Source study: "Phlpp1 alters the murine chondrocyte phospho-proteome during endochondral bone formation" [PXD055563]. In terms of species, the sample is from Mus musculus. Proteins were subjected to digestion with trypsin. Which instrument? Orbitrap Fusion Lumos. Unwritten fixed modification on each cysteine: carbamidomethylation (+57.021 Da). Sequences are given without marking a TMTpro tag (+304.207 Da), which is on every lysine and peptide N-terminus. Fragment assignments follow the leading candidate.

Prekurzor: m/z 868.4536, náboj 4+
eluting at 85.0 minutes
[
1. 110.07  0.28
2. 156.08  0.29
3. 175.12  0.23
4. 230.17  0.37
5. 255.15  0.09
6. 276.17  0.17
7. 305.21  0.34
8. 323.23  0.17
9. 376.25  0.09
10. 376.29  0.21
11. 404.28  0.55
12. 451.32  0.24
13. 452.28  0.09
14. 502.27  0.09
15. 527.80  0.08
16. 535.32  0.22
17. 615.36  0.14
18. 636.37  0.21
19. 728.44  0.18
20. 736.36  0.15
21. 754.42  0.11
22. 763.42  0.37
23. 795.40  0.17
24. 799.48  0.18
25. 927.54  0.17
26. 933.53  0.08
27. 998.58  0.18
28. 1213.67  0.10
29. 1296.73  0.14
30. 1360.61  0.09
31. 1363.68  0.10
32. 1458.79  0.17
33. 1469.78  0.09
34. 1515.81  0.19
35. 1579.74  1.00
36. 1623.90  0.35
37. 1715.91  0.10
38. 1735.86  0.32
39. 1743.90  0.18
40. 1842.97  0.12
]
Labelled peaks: {"175.12": "y1", "502.27": "y4", "615.36": "y5", "728.44": "y6", "799.48": "y7", "927.54": "y8", "998.58": "y9", "1213.67": "y11", "452.28": "b1", "795.40": "b6", "1743.90": "b13", "1842.97": "b14", "1363.68": "b23-NH3++", "1715.91": "a13", "305.21": "whole tag"}
Candidate: FGGGGDAGSKGPM[Oxidation]VSAQESQAQAILQQAR
Estimated confidence: good, 90%
Other contenders: none in contention
Chemical formula: C134[13C]14H242N40[15N]4O49S
Calculated mass: 3469.7869 Da
Mass error: -0.5 ppm
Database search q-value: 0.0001
Taxon: Mus musculus
Order not shown by the fragments: G2-D6, A7-M13, S15-E18, S19-Q20, Q26-A28